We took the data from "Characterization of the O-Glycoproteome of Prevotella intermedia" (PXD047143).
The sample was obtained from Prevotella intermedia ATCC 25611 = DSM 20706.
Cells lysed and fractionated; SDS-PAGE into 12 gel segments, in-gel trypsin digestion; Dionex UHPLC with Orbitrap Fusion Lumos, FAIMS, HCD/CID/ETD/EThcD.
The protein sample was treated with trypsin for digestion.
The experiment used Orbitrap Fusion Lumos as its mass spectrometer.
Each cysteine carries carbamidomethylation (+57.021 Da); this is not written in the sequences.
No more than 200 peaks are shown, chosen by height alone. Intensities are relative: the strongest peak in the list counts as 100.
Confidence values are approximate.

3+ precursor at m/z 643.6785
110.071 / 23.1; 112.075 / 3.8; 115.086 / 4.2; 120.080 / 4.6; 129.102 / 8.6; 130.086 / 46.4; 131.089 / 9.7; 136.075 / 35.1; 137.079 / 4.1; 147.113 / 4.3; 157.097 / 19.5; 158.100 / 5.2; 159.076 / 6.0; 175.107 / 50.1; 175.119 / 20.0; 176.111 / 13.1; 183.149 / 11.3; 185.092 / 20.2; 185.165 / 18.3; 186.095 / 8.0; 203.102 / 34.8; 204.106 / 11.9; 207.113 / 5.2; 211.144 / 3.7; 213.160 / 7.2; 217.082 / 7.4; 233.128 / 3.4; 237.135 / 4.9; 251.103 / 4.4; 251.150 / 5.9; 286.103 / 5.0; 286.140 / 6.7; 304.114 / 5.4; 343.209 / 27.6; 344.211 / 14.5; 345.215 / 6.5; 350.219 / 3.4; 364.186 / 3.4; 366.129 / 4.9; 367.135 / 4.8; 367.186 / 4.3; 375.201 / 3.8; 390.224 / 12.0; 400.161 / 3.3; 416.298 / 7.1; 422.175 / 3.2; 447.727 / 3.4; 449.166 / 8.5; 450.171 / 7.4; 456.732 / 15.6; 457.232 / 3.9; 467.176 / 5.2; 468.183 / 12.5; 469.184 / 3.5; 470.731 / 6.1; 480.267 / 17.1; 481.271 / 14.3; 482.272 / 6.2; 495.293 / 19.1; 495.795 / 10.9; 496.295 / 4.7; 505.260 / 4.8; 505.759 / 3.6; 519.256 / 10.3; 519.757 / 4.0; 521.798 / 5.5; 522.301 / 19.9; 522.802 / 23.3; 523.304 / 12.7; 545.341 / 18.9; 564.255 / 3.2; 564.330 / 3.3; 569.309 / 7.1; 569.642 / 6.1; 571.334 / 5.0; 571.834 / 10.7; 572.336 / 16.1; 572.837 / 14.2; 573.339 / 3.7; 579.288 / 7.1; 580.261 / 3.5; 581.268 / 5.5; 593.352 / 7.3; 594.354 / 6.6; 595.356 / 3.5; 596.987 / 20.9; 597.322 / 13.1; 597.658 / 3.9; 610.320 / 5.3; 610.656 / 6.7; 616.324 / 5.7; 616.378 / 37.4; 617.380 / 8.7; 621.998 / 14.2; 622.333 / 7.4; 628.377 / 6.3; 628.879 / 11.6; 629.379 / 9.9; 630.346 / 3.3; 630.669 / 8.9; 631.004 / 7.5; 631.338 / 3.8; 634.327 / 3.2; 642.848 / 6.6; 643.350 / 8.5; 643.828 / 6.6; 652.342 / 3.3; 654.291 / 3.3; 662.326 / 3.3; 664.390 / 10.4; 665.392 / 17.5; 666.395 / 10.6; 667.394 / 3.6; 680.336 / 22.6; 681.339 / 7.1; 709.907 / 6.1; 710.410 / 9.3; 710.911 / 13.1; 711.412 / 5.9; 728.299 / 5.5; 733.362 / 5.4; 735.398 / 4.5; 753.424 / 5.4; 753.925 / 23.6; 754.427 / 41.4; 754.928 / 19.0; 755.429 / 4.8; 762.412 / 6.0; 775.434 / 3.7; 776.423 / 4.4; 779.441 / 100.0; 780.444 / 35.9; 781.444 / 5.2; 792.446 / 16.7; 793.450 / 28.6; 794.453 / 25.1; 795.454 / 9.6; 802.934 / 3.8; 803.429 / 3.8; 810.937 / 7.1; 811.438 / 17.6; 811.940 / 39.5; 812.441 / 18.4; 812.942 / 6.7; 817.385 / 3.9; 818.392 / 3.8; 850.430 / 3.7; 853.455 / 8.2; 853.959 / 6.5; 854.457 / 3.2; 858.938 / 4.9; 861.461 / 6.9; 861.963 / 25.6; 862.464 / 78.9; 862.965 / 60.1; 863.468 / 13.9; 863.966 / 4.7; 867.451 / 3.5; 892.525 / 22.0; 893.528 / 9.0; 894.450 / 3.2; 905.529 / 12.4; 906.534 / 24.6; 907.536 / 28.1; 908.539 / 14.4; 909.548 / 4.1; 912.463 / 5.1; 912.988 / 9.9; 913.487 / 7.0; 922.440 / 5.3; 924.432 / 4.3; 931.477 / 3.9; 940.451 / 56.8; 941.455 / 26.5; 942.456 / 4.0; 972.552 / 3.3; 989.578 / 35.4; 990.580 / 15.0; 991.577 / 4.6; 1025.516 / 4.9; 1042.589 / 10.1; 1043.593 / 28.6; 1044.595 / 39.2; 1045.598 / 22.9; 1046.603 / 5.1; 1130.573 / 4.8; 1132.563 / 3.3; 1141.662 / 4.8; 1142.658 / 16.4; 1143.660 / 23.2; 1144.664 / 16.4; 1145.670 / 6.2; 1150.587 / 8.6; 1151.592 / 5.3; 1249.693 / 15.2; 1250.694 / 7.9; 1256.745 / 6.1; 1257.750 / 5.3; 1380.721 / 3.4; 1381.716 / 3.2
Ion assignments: 175.119 = y1, 416.298 = y3, 545.341 = y4, 616.378 = y5, 779.441 = y6, 390.224 = y6++, 892.525 = y7, 989.578 = y8, 495.293 = y8++, 1249.693 = y10, 858.938 = y14++, 610.656 = y15+++, 213.160 = b2, 579.288 = b5, 680.336 = b6, 940.451 = b8, 470.731 = b8++, 519.256 = b9++, 1150.587 = b10, 762.412 = y6-NH3, 972.552 = y8-NH3, 735.398 = y12-H2O++, 850.430 = y14-NH3++, 662.326 = b6-H2O, 922.440 = b8-H2O, 185.165 = a2, 652.342 = a6, 912.463 = a8, 367.135 = int. NDH, 468.183 = int. NDHT, 634.327 = int. PYPIY, 110.071 = imm H, 136.075 = imm Y, 137.079 = imm Y isotope, 469.184 = int. NDHT isotope, 495.795 = y8++ isotope, 496.295 = y8++ 2nd isotope, 519.757 = b9++ isotope, 617.380 = y5 isotope, 681.339 = b6 isotope, 780.444 = y6 isotope, 781.444 = y6 2nd isotope, 893.528 = y7 isotope, 941.455 = b8 isotope, 942.456 = b8 2nd isotope, 990.580 = y8 isotope, 991.577 = y8 2nd isotope, 1151.592 = b10 isotope, 1250.694 = y10 isotope
Peptide: VINDHTPYPIYAELKR (almost certain, 99%)
Mods: none
Formula: C89H137N23O25
Monoisotopic mass: 1928.0156 Da
Precursor error: -1.0 ppm
Explained intensity: 30%
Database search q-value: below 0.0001